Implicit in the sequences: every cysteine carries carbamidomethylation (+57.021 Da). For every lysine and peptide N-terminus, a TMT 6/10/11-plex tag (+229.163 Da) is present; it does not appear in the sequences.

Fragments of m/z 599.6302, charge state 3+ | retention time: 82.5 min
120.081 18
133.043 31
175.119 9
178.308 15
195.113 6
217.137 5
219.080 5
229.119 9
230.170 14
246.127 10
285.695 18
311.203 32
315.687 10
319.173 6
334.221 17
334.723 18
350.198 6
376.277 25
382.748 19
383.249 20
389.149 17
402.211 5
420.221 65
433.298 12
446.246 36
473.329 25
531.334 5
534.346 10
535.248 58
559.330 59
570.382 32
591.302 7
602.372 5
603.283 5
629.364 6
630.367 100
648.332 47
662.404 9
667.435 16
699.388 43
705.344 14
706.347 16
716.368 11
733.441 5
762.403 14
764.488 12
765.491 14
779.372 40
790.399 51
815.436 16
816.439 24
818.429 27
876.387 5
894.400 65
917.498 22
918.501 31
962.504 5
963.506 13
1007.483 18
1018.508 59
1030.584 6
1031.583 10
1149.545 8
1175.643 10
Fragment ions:
* 175.119 = y1
* 319.173 = y3
* 420.221 = y4
* 535.248 = y5
* 648.332 = y6
* 779.372 = y7
* 894.400 = y8
* 1007.483 = y9
* 446.246 = b2
* 559.330 = b3
* 630.367 = b4
* 790.399 = b5
* 1018.508 = b7
* 1149.545 = b8
* 402.211 = y4-H2O
* 876.387 = y8-H2O
* 531.334 = a3
* 602.372 = a4
* 762.403 = a5
* 229.119 = internal DI
* 389.149 = internal CLD
* 133.043 = imm. C(cam)
* 230.170 = cleaved tag
Proposed sequence: TDIACLDMLDTGSR (almost certain, 99%)
Modifications: only the fixed ones | Calculated monoisotopic mass: 1795.8647 Da | Precursor mass error: +2.2 ppm | Explained intensity: 54% | Bond coverage: 11 of 13 | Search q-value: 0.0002 | Order not fixed by the main ion series: T1-D2, G12-S13
Further peaks fit a co-eluting peptide: EEDLVFVAGATGK, 3+, precursor 598.67. Ions: y1 376.277, y2 433.298, y3 534.346, b3 603.283, y5 662.404, b4 716.368, y6 733.441, b5 815.436, b6 962.504

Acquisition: Derived from Arabidopsis thaliana. Recorded for this sample: strain: Col-4; material: seedlings; genotype: wild type; medium: half-strength Murashige and Skoog, 1% sucrose, agar; fraction: 5. The digest was prepared with trypsin. The peptide ions were fragmented by HCD; the mass spectrometer was Orbitrap Fusion Lumos.